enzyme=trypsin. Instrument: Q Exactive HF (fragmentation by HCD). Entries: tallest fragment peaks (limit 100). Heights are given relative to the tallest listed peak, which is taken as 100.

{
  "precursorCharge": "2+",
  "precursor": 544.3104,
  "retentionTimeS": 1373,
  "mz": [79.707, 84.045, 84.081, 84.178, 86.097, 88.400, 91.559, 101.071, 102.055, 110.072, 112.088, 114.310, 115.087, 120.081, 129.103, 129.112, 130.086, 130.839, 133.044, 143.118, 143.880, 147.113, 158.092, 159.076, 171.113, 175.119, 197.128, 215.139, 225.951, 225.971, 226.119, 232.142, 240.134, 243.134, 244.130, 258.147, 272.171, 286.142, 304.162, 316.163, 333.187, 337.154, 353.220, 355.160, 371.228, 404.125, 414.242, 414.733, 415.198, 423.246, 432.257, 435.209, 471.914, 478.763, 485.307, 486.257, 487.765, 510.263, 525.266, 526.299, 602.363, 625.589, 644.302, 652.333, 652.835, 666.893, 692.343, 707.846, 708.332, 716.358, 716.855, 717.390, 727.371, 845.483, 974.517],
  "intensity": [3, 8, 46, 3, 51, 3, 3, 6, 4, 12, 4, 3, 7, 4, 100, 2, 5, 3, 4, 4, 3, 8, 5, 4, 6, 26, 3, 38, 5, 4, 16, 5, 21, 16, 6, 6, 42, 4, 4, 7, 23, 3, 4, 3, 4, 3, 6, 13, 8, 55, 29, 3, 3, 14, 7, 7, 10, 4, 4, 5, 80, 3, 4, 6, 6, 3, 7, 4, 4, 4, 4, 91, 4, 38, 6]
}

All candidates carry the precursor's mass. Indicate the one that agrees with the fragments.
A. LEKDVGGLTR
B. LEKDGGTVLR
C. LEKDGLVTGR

C

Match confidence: firm, 99%
Peaks accounted for:
ion	m/z
Imm-E-H2O	84.045
Imm-K-NH3	84.081
Imm-L/I	86.097
Imm-E	102.055
Imm-R-NH3	112.088
int. GL-CO	143.118
y1-NH3	158.092
int. TG	159.076
int. GL	171.113
y1	175.119
a2	215.139
y2	232.142
int. EK-H2O	240.134
b2	243.134
int. KD	244.130
int. EK	258.147
int. DGL	286.142
y3-NH3	316.163
y3	333.187
b3-H2O	353.220
b3	371.228
y4-H2O	414.242
y8-NH3^2+	414.733
y8^2+	423.246
y4	432.257
y9-H2O^2+	478.763
b4	486.257
y9^2+	487.765
b5-H2O	525.266
y6	602.363
y7	717.390
y8	845.483
y9	974.517